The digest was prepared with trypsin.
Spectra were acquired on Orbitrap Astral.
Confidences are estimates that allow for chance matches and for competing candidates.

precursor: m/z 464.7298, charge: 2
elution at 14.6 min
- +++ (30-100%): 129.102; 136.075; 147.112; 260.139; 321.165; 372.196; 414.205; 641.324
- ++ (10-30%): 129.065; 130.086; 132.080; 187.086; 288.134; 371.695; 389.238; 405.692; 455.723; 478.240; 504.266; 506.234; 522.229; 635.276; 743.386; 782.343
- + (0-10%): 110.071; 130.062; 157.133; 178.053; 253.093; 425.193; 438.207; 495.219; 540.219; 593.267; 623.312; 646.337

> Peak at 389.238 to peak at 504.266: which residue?
Observed difference: 115.028. Matching residue: aspartate (D). Residue mass: 115.027.

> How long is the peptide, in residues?
Peptide length = 7 residues.

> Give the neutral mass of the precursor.
Using (m/z − 1.00728) × 2, the mass is 927.445 Da.

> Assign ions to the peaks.
H immonium at 110.07 | y1-H2O at 129.10 | y1-NH3 at 130.09 | y1 at 147.11 | internal HD at 253.09 | a2 at 260.14 | b2 at 288.13 | y5^2+ at 321.17 | y3 at 389.24 | y6-NH3^2+ at 405.69 | y6^2+ at 414.21 | b3 at 425.19 | parent-H2O^2+ at 455.72 | internal HDLE at 495.22 | y4 at 504.27 | b4 at 540.22 | y5-H2O at 623.31 | y5 at 641.32 | b6 at 782.34

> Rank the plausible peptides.
1. TWHDLEK (95%)

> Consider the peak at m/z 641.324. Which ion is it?
The peak at m/z 641.324 belongs to y5, i.e. the last 5 residues (HDLEK), charge 1+.

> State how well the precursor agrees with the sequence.
Theoretical m/z = 464.7298, thus error = 0.0 ppm.

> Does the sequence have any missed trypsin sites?
Zero missed sites.

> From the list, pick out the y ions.
y1, y3, y4, y5 and y6.